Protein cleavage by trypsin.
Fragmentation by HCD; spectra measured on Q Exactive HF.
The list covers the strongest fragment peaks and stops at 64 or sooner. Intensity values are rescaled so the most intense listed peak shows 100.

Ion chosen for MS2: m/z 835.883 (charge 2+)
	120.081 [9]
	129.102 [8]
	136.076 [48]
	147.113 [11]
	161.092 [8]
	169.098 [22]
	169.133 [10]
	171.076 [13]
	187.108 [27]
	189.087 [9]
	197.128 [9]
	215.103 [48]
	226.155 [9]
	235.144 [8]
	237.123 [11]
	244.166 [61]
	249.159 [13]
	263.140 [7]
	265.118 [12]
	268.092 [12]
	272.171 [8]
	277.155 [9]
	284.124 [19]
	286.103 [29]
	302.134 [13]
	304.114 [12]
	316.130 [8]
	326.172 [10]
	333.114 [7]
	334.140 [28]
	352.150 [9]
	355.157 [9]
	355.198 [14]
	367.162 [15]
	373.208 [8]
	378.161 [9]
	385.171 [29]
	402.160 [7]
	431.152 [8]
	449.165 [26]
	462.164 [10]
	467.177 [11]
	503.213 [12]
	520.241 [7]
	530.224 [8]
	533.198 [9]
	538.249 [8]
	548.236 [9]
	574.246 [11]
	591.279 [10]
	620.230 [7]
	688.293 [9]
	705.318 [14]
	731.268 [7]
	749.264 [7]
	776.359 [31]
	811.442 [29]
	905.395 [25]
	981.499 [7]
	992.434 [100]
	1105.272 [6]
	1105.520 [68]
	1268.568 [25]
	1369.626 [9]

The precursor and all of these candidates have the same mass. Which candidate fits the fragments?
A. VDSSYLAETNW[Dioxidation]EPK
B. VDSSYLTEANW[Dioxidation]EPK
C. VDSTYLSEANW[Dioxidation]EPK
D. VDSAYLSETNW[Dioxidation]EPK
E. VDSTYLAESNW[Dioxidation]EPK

Candidate C, VDSTYLSEANW[Dioxidation]EPK.

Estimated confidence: 0.90
Peak annotations: 992.43 is y8 | 1105.52 is y9 | 244.17 is y2 | 136.08 is immonium Y | 215.10 is b2 | 776.36 is y6 | 286.10 is int DST-H2O | 385.17 is b4-H2O | 334.14 is int STY-H2O | 187.11 is a2 | 1268.57 is y10 | 905.40 is y7 | 284.12 is b3-H2O | 355.20 is y3-H2O | 705.32 is y5 | 302.13 is b3 | 171.08 is int ST-H2O | 249.16 is int YL-CO | 265.12 is int TY | 304.11 is int DST | 237.12 is int TY-CO | 467.18 is int DSTY | 147.11 is y1 | 574.25 is y4-NH3 | 462.16 is int NW[Dioxidation]E | 591.28 is y4 | 277.16 is int YL | 352.15 is int STY | 189.09 is int ST | 548.24 is b5-H2O | 226.16 is y2-H2O | 688.29 is y5-NH3 | 533.20 is int EANW[Dioxidation] | 1369.63 is y11 | 129.10 is y1-H2O | 373.21 is y3 | 161.09 is int ST-CO | 402.16 is int SEAN